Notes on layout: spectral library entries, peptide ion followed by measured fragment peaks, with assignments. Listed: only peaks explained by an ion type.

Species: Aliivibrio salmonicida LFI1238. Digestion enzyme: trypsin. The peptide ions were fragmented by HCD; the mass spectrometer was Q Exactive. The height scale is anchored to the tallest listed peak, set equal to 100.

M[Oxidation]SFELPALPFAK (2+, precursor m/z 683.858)
102.055; 6 = imm. E
104.053; 6 = imm. M
120.081; 64 = imm. F
129.102; 21 = y1-H2O
130.086; 7 = y1-NH3
141.102; 4 = internal PA-CO
147.113; 13 = y1
169.097; 14 = internal PA
171.076; 11 = b2-CH4SO
200.139; 7 = y2-H2O
201.123; 5 = y2-NH3
207.080; 31 = a2
207.112; 6 = internal SF-CO
215.139; 4 = internal EL-CO
217.064; 5 = b2-H2O
217.097; 5 = internal SF-H2O
217.133; 9 = internal PF-CO
218.150; 23 = y2
235.074; 63 = b2
235.107; 4 = internal SF
243.134; 4 = internal EL
245.128; 14 = internal PF
249.123; 5 = internal FE-CO
277.118; 16 = internal FE
282.181; 15 = internal LPA
316.165; 19 = internal PFA
318.144; 13 = b3-CH4SO
346.139; 9 = internal SFE-H2O
364.132; 8 = b3-H2O
364.151; 6 = internal SFE
365.217; 9 = y3
372.225; 6 = y7^2
382.142; 32 = b3
390.202; 7 = internal FEL
411.223; 4 = internal ELPA
444.260; 4 = y4-H2O
447.188; 4 = b4-CH4SO
462.270; 100 = y4
493.174; 6 = b4-H2O
511.185; 17 = b4
575.354; 10 = y5
597.338; 8 = internal PALPFA
646.390; 5 = y6
743.444; 68 = y7
856.528; 13 = y8
985.571; 9 = y9
1132.639; 4 = y10
Conf.: 99%

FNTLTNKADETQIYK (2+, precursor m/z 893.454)
129.102; 43 = y1-H2O
130.086; 20 = y1-NH3
136.076; 25 = imm. Y
147.113; 39 = y1
187.144; 12 = internal TL-CO
198.087; 6 = internal NT-H2O
215.139; 11 = internal TL
216.098; 16 = internal NT
230.113; 12 = internal TQ
234.123; 8 = a2
243.145; 7 = internal NK
245.092; 13 = b2-NH3
262.118; 80 = b2
292.165; 15 = y2-H2O
310.176; 100 = y2
344.193; 7 = internal TNK
345.155; 51 = b3-H2O
363.166; 62 = b3
423.260; 26 = y3
458.240; 12 = b4-H2O
476.250; 6 = b4
551.318; 8 = y4
559.291; 6 = b5-H2O
609.293; 9 = b11-H2O^2
618.301; 6 = b11^2
652.366; 15 = y5
762.898; 12 = y13^2
763.399; 14 = y6-H2O
781.408; 16 = y6
819.920; 6 = y14^2
820.423; 6 = y14^2 M+1
873.445; 6 = b8-NH3
884.445; 9 = precursor-H2O^2
884.945; 17 = precursor-NH3^2
890.472; 8 = b8
896.435; 19 = y7
967.472; 44 = y8
1005.499; 10 = b9
1095.568; 19 = y9
1134.543; 9 = b10
1192.587; 6 = y10-NH3
1209.612; 21 = y10
1293.639; 7 = y11-NH3
1310.659; 38 = y11
1346.631; 6 = b12-NH3
1363.650; 12 = b12
1423.743; 8 = y12
1476.732; 7 = b13
1524.792; 6 = y13
Conf.: 99%

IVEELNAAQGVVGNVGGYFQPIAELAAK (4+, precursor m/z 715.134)
201.123; 5 = y2-NH3
211.144; 11 = internal PI
213.160; 21 = b2
214.118; 5 = internal NV
218.150; 7 = y2
226.118; 5 = internal QP
229.118; 6 = internal VE
259.092; 6 = internal EE
271.140; 19 = internal AAQ
276.134; 14 = internal FQ
278.113; 9 = internal GGY
282.181; 9 = internal PIA
289.187; 10 = y3
314.171; 9 = internal IAE
328.162; 5 = internal AAQG
358.160; 6 = internal VEE
370.208; 6 = internal LNAA
372.176; 5 = internal EEL
385.208; 11 = internal AELA
402.271; 14 = y4
406.747; 18 = y8^2
411.224; 15 = internal PIAE
425.181; 4 = internal GGYF
461.772; 7 = y9-H2O^2
471.245; 12 = b4
524.308; 9 = internal PIAEL
531.314; 9 = y5
584.330; 6 = b5
595.346; 11 = internal PIAELA
602.350; 28 = y6
698.372; 8 = b6
752.382; 4 = b7-NH3
769.408; 16 = b7
812.487; 100 = y8
840.444; 7 = b8
923.520; 13 = y9-NH3
940.546; 9 = y9
1025.526; 16 = b10
1087.615; 12 = y10
1124.594; 6 = b11
1307.700; 5 = y12
1364.721; 14 = y13
Conf.: 99%

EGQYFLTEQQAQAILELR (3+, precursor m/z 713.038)
169.061; 19 = b2-H2O
175.119; 53 = y1
185.129; 15 = internal AI
186.087; 22 = internal GQ
197.129; 28 = internal LT-H2O
199.181; 28 = internal IL-CO
200.103; 23 = internal QA
215.139; 41 = internal LT
225.124; 13 = internal LE-H2O
227.176; 23 = internal IL
231.098; 20 = internal TE
233.165; 17 = internal FL-CO
240.098; 46 = internal EQ-H2O
243.134; 23 = internal LE
257.124; 17 = internal QQ
258.108; 17 = internal EQ
261.160; 14 = internal FL
271.176; 11 = y2-NH3
283.144; 21 = internal YF-CO
288.203; 86 = y2
297.119; 100 = b3-H2O
311.137; 31 = internal YF
315.130; 47 = b3
328.162; 13 = internal QQA
356.216; 12 = internal ILE
359.156; 17 = internal TEQ
417.245; 36 = y3
460.183; 36 = b4-H2O
478.193; 13 = b4
530.330; 83 = y4
607.251; 16 = b5-H2O
625.263; 12 = b5
643.414; 64 = y5
738.346; 17 = b6
825.484; 19 = y7-NH3
842.509; 85 = y7
913.547; 70 = y8
1041.606; 31 = y9
Conf.: 99%